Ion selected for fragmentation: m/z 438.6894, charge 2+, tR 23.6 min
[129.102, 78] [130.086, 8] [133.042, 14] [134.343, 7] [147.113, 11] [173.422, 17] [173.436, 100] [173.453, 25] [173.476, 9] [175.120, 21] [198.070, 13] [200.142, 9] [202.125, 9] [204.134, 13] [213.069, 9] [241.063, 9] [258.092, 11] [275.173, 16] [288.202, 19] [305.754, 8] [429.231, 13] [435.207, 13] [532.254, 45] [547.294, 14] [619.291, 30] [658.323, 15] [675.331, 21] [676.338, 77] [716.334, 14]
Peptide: C(cam)PSPC(cam)AGK
Chance of being right: 0.99
Close rivals: none
Precursor mass error: +1.5 ppm | Intensity explained: 39% | Bonds covered: 7 of 7 | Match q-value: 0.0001 | Protein match: Predicted gene, 56924 (Gm56924, A0A8V5KY98) | Protein's organism: Mus musculus | Measured neutral mass: 875.364 Da | Residues the ladder does not order: none
Matched peaks:
  147.113 y1
  204.134 y2
  275.173 y3
  435.207 y4
  532.254 y5
  619.291 y6
  716.334 y7
  258.092 b2
  129.102 y1-H2O
  130.086 y1-NH3
  133.042 a1

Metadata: Species: Mus musculus. The enzyme used for digestion was trypsin. Ions fragmented via HCD.